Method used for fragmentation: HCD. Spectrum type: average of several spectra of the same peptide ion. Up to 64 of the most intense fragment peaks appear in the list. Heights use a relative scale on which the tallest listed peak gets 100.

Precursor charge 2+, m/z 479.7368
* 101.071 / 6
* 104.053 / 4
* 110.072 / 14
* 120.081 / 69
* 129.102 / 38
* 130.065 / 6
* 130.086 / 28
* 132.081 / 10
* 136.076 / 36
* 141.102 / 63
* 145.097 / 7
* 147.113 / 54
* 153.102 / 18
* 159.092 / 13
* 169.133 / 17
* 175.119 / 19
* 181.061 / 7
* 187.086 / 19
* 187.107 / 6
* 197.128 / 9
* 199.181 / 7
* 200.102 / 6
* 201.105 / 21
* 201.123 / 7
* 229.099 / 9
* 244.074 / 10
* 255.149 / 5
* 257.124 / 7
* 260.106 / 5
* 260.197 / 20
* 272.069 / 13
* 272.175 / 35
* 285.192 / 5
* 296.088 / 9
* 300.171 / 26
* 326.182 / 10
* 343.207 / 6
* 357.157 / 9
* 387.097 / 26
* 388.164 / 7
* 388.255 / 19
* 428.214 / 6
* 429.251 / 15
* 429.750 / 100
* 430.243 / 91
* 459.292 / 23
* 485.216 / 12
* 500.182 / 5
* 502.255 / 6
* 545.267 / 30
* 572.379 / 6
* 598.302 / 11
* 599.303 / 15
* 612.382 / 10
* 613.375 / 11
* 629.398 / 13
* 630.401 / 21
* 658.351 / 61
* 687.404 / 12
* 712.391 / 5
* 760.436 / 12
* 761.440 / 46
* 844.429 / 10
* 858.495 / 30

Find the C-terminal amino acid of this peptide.
Lysine, symbol K.

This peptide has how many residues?
9 residues long.

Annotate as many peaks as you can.
y1	147.113
y2	260.197
y4	388.255
y5	459.292
y6	572.379
y7	687.404
b2	272.069
b3	387.097
b4	500.182
y1-H2O	129.102
y1-NH3	130.086
a2	244.074

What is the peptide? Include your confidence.
E(pyro)C(cam)DLAGAIK (0.99)

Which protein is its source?
Glucose-6-phosphate isomerase (pgi, P0A6T1), residues 72 to 80.